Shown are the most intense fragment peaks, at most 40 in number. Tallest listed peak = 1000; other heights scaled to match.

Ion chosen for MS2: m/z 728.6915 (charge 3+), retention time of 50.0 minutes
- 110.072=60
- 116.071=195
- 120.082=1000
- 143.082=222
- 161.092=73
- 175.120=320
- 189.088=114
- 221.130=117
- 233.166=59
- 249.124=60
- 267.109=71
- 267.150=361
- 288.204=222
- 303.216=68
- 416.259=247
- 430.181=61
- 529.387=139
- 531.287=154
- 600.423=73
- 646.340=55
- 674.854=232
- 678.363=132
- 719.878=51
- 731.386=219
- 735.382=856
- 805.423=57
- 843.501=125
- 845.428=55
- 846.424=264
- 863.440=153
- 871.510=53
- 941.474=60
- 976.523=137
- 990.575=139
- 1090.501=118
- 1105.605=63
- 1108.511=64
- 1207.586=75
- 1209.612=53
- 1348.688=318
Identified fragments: 175.120 y1 +R | 288.204 y2 +L | 416.259 y3 +Q | 531.287 y4 +D | 678.363 y5 +F | 735.382 y6 +G | 863.440 y7 +Q | 976.523 y8 +L | 1108.511 b10 | 1207.586 b11 +V | 845.428 y7-H2O | 846.424 y7-NH3 | 1090.501 b10-H2O | 267.150 a2 | 161.092 TS-CO internal | 189.088 TS internal | 221.130 FT-CO internal | 249.124 FT internal | 110.072 H immonium | 120.082 F immonium
Plausible peptides:
1) FFTSNTHSSVVLQGFDQLR at M+1 (prob. 90%)
Modified residues: none; Share of listed intensity explained: 66%; Bond coverage: 9 of 18; Source protein: Kelch-like protein 9 (KLHL9, Q9P2J3); Taxon: Homo sapiens; Observed mass: 2183.053 Da (M+1 peak)

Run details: This one is from Homo sapiens. The digestion used trypsin. MS/MS fragmentation: HCD.